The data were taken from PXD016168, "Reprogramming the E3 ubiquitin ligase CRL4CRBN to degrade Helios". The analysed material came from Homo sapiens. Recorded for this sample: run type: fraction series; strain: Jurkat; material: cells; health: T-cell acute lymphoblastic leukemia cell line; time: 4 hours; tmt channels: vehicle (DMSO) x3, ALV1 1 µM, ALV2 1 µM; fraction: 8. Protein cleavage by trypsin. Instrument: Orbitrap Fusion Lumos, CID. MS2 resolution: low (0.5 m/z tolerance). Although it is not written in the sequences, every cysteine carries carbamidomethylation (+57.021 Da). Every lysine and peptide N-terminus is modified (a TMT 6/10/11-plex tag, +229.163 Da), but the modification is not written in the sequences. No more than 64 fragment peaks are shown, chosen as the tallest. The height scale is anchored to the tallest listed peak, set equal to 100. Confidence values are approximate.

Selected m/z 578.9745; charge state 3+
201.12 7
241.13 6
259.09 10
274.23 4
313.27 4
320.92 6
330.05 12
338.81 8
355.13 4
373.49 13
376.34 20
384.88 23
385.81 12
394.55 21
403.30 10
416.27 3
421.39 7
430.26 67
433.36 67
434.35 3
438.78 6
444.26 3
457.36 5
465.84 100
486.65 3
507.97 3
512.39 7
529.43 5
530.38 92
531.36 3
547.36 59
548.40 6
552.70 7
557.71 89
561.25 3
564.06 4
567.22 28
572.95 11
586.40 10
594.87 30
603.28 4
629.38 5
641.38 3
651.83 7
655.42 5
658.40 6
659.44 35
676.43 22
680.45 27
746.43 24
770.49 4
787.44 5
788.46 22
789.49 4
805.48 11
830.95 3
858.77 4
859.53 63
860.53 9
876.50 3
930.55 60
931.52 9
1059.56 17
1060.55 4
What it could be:
#1 QVECLAEENGK (confident, 99%)
PTMs: only the fixed ones | Theoretical neutral mass: 1733.9024 Da | Mass error: -0.4 ppm | Bond coverage: 9 of 10 | Taxon: Homo sapiens | Neutral mass: 1733.902 Da | Residues the ladder does not order: Q1-V2
Peak assignments: 376.34 (y1), 433.36 (y2), 547.36 (y3), 274.23 (y3 2+), 676.43 (y4), 338.81 (y4 2+), 805.48 (y5), 403.30 (y5 2+), 876.50 (y6), 438.78 (y6 2+), 457.36 (b2), 586.40 (b3), 746.43 (b4), 859.53 (b5), 430.26 (b5 2+), 930.55 (b6), 465.84 (b6 2+), 1059.56 (b7), 530.38 (b7 2+), 594.87 (b8 2+), 651.83 (b9 2+), 529.43 (y3-H2O), 658.40 (y4-H2O), 659.44 (y4-NH3), 787.44 (y5-H2O), 788.46 (y5-NH3), 680.45 (b10 2+ or y10-H2O 2+), 572.95 (precursor-H2O 3+), 434.35 (y2 13C), 548.40 (y3 13C), 789.49 (y5-NH3 13C), 860.53 (b5 13C), 931.52 (b6 13C), 1060.55 (b7 13C)